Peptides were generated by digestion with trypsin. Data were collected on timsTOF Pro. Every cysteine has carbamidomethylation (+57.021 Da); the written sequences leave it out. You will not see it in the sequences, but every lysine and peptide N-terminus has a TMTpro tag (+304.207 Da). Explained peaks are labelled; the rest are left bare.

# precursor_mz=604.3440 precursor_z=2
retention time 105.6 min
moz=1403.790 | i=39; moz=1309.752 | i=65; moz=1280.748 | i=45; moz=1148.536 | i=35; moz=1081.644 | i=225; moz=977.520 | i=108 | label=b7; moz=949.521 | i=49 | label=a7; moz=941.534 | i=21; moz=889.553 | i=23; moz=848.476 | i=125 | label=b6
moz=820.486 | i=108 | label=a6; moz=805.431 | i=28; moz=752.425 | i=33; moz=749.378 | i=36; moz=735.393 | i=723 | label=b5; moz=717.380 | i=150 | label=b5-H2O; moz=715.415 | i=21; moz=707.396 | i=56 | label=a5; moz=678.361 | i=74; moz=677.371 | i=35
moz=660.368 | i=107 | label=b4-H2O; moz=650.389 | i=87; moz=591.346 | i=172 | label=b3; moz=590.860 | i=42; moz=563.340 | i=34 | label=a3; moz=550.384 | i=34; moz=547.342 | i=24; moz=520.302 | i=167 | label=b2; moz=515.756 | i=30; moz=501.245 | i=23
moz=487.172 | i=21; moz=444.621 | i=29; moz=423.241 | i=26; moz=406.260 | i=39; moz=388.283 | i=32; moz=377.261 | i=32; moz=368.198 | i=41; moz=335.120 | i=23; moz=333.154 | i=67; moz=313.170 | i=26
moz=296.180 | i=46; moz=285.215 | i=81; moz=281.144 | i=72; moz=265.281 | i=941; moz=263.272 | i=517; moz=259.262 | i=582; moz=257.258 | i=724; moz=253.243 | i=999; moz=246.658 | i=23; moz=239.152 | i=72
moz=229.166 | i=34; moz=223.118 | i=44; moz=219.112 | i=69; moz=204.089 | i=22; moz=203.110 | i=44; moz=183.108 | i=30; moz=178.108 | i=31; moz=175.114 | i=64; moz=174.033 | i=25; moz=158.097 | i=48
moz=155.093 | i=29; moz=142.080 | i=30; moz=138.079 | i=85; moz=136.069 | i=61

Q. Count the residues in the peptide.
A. Residue count: 9.

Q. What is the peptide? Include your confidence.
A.
  SQASGIEVI | 0.99

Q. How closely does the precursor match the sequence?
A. Against the calculated m/z of 604.3463, the error is -3.8 ppm.